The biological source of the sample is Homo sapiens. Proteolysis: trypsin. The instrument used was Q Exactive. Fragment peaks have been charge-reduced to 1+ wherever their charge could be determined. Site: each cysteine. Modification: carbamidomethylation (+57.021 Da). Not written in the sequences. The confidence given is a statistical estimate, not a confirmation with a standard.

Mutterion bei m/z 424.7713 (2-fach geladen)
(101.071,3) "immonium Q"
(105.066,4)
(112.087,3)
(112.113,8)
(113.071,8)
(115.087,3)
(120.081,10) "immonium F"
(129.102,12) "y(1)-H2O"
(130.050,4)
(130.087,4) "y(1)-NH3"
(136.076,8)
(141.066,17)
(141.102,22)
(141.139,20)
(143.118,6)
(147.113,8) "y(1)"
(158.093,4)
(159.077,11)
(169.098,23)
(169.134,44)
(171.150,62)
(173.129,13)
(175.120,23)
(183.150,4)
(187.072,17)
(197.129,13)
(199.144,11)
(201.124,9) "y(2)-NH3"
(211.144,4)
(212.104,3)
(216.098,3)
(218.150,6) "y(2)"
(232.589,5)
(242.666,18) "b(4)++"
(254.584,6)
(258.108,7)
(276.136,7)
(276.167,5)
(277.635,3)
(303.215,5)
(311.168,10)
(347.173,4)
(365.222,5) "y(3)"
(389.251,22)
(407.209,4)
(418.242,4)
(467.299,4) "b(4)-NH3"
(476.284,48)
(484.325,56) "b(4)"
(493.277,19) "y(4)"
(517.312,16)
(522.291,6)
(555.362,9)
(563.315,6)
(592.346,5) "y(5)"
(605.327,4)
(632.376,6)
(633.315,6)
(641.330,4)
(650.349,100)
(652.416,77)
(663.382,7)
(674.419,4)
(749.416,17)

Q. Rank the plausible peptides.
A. KKVQFAK [98%]